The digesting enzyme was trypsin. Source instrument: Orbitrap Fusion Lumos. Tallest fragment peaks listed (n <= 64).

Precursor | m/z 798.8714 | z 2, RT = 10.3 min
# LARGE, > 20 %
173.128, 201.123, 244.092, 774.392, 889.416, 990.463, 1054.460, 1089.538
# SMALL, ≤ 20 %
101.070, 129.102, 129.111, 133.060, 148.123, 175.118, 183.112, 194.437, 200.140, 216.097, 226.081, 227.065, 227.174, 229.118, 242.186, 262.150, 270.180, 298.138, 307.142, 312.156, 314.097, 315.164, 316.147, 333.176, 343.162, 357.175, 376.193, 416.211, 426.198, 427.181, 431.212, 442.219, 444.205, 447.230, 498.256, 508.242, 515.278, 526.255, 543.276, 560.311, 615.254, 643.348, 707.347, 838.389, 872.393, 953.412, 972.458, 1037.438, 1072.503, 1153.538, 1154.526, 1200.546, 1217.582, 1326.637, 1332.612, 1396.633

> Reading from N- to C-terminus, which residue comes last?
Residue: arginine (R).

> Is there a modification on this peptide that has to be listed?
Yep: oxidation on M9.

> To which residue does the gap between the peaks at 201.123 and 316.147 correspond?
The gap amounts to 115.024; the matching residue is aspartate (D) at residue mass 115.027.

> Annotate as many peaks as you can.
y1+ (175.12) | y2+ (262.15) | y3+ (376.19) | y4+ (447.23) | y5+ (560.31) | y6+ (707.35) | y7+ (838.39) | y8+ (953.41) | y9+ (1054.46) | y10+ (1153.54) | b2+ (201.12) | b3+ (316.15) | b4+ (444.21) | b5+ (543.28) | b9+ (1037.44) | y6-CH4SO+ (643.35) | y7-CH4SO+ (774.39) | y8-CH4SO+ (889.42) | y9-CH4SO+ (990.46) | y10-CH4SO+ (1089.54) | y11-CH4SO+ (1217.58) | y12-CH4SO+ (1332.61) | b2-H2O+ (183.11) | b3-H2O+ (298.14) | b4-H2O+ (426.20) | b4-NH3+ (427.18) | b5-NH3+ (526.26) | a2+ (173.13) | a4+ (416.21) | a5+ (515.28) | internal DQ-CO (216.10) | internal LD (229.12) | internal DQ (244.09) | internal DQV (343.16) | internal LDQ (357.18) | imm Q (101.07)

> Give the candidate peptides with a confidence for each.
* SLDQVTDMM[Oxidation]IANSR (prob. 98%)

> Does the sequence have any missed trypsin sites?
Zero.

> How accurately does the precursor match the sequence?
The calculated m/z equals 798.8714; accordingly, the error equals -0.1 ppm.